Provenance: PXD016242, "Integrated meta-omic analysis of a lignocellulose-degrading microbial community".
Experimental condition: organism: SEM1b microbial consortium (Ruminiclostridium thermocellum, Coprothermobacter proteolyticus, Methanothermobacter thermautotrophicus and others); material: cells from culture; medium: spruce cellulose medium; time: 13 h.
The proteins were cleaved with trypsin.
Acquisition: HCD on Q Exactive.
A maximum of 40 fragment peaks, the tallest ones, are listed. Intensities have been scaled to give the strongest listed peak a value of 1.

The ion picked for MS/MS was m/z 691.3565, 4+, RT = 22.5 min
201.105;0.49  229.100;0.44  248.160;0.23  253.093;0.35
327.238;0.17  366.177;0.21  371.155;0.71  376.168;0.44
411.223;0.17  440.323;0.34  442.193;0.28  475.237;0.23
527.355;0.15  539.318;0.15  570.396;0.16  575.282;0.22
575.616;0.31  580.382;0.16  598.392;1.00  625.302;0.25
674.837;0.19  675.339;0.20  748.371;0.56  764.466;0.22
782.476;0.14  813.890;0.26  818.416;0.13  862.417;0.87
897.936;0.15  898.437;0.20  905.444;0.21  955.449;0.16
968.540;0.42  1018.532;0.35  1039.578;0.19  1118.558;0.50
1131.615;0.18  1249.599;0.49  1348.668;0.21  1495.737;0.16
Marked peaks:
248.160 → y2+
411.223 → y3+
539.318 → y4+
1118.558 → y9+
1249.599 → y10+
625.302 → y10++
1348.668 → y11+
674.837 → y11++
1495.737 → y12+
748.371 → y12++
813.890 → y13++
862.417 → y14++
575.282 → y14+++
897.936 → y15++
955.449 → y16++
327.238 → b3+
440.323 → b4+
527.355 → b5+
598.392 → b6+
782.476 → b8+
968.540 → b10+
1039.578 → b11+
580.382 → b6-H2O+
764.466 → b8-H2O+
570.396 → a6+
201.105 → PM-CO internal
229.100 → PM internal
371.155 → PSAD internal
376.168 → PMF internal
442.193 → PSADA internal
475.237 → PMFV internal
575.616 → y14+++ 13C
675.339 → y11++ 13C
898.437 → y15++ 13C
Best hit: KVVISAPSADAPMFVMGVNH[Carbamidomethyl]DKYTK, low, 40%
Precursor neutral mass: 2761.397 Da